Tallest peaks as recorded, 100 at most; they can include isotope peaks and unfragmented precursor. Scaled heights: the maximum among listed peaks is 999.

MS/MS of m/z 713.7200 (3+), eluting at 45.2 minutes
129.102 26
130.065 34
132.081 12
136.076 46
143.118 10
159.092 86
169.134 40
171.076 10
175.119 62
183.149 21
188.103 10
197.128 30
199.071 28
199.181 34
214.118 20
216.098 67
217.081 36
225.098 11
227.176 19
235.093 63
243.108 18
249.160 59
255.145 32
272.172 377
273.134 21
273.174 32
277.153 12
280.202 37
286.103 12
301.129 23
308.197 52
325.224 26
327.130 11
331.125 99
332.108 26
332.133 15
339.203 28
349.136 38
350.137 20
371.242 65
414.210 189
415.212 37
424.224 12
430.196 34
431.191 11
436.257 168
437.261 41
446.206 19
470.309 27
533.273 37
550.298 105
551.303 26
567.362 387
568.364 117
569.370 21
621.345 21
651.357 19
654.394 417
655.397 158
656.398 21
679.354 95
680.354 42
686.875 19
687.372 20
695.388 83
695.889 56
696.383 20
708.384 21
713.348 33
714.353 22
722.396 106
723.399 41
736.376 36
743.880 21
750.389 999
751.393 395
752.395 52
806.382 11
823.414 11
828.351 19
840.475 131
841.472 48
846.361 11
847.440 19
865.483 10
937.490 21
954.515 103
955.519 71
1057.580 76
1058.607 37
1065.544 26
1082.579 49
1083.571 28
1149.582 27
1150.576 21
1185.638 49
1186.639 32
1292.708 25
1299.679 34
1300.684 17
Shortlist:
1. (+42.01)-SGARPPAAPPLQNWSPVVPR, confident, 99%
Molecular formula: C97H151N29O26
Calculated monoisotopic mass: 2138.1385 Da
Precursor error: -0.2 ppm
Cleavages seen: 13 of 19
Measured neutral mass: 2138.138 Da
Stretches of unproven order: S1-R4, P5-A7, P10-L11
Peak labels:
b8 750.389
y6 654.394
b8 isotope 751.393
y5 567.362
y2 272.172
b4 414.210
int. PPLQ 436.257
y6 isotope 655.397
y7 840.475
y5 isotope 568.364
y13-NH3++ 722.396
int. PPLQN 550.298
y8 954.515
b7 679.354
imm(W) 159.092
y12++ 695.388
b11 1057.580
y8 isotope 955.519
y3 371.242
y1 175.119
y12++ isotope 695.889
int. PPL 308.197
b8 2nd isotope 752.395
b12 1185.638
y9 1082.579
y7 isotope 841.472
b7 isotope 680.354
int. PPLQ isotope 437.261
int. PV-CO 169.134
b4 isotope 415.212
y9-NH3++ 533.273
int. PPLQNW 736.376
b13 1299.679
y2-NH3 255.145
y2 isotope 273.174
b12 isotope 1186.639
int. PV 197.128
int. PLQ 339.203
y4 470.309
int. PPLQN isotope 551.303
y9-NH3 1065.544
y11 1292.708
int. NW 301.129
int. NW-CO 273.134
y6 2nd isotope 656.398
y5 2nd isotope 569.370
y8-NH3 937.490
y12-NH3++ isotope 687.372
b9 847.440
y12-NH3++ 686.875
a7 651.357
int. QN 243.108
b13 isotope 1300.684
b9++ 424.224

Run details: The sample analysed here came from Homo sapiens. Tandem mass spectra were obtained by HCD.